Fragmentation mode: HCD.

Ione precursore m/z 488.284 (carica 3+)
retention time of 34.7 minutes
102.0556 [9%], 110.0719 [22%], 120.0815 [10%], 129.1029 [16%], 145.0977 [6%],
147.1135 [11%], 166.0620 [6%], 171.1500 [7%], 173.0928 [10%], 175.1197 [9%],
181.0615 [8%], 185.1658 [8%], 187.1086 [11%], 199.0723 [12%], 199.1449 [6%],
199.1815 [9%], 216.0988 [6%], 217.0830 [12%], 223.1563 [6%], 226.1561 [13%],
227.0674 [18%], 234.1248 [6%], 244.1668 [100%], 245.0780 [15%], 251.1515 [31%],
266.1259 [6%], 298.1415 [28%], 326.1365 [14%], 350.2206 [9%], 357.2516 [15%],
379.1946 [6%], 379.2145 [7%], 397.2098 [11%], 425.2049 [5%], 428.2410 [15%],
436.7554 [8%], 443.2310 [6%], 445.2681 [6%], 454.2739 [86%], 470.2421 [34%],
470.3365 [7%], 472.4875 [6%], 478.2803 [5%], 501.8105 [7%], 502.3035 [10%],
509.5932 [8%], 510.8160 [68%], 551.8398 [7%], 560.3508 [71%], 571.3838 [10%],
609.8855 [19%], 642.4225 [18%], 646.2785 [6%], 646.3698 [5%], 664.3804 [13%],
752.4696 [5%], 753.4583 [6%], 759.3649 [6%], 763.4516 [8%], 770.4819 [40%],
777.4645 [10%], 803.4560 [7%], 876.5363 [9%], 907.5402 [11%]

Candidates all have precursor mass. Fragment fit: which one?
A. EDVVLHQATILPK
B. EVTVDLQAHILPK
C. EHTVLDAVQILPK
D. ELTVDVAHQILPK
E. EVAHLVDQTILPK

Answer: A
Looking at matched b and y ions, we get 13 for A, 4 for B, 4 for C, 4 for D and 6 for E.

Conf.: near certain, 99%
Assignments:
* 102.0556 = a1
* 110.0719 = Imm-H
* 129.1029 = y1-H2O
* 145.0977 = internal-AT-CO
* 147.1135 = y1
* 171.1500 = internal-VV-CO
* 173.0928 = internal-AT
* 199.1449 = internal-VV
* 217.0830 = a2
* 223.1563 = internal-LH-CO
* 226.1561 = y2-H2O
* 227.0674 = b2-H2O
* 244.1668 = y2
* 245.0780 = b2
* 251.1515 = internal-LH
* 266.1259 = internal-HQ
* 326.1365 = b3-H2O
* 350.2206 = internal-VLH
* 357.2516 = y3
* 425.2049 = b4-H2O
* 445.2681 = y8-H2O²⁺
* 454.2739 = y8²⁺
* 470.3365 = y4
* 478.2803 = internal-VLHQ
* 501.8105 = y9-H2O²⁺
* 502.3035 = y9-NH3²⁺
* 510.8160 = y9²⁺
* 551.8398 = y10-NH3²⁺
* 560.3508 = y10²⁺
* 571.3838 = y5
* 609.8855 = y11²⁺
* 642.4225 = y6
* 752.4696 = y7-H2O
* 753.4583 = y7-NH3
* 770.4819 = y7
* 907.5402 = y8